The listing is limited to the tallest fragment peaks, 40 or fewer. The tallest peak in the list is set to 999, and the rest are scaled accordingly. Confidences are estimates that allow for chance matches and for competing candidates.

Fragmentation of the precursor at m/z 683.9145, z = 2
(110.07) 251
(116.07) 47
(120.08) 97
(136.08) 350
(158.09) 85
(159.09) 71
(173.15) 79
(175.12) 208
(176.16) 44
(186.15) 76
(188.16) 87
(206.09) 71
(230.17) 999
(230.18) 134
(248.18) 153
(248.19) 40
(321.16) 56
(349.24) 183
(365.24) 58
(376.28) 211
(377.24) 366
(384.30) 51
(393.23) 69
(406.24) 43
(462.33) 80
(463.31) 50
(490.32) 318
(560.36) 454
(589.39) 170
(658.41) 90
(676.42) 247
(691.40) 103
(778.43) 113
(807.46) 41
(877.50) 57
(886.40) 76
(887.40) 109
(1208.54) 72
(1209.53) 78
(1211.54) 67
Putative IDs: {"[TMT6plex]-FLVSMPSK[TMT6plex]": "very high"}
PTMs: a TMT 6/10/11-plex tag on the N-terminus and a TMT 6/10/11-plex tag on K8
Formula: C58[13C]8H109N11[15N]2O15S
Mass error: +3.6 ppm
Protein match: Probable RNA-binding protein EIF1AD (EIF1AD, Q8N9N8)
Residues: 49-56
Species: Homo sapiens
Order taken from the database: none
Identified fragments: 230.17 is whole tag | 560.36 is y_3 | 377.24 is b_1 | 490.32 is b_2 | 676.42 is b_4 | 376.28 is y_1 | 349.24 is a_1 | 589.39 is b_3 | 778.43 is y_5 | 691.40 is y_4 | 120.08 is F immonium | 658.41 is b_4-H2O | 462.33 is a_2 | 877.50 is y_6 | 463.31 is y_2 | 807.46 is b_5

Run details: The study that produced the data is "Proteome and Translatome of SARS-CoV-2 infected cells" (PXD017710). The sample is from Homo sapiens. Conditions of this sample: run type: fraction series; material: cells; fraction: 8. Proteins were proteolysed with trypsin. Instrument: Q Exactive HF; fragmentation: HCD.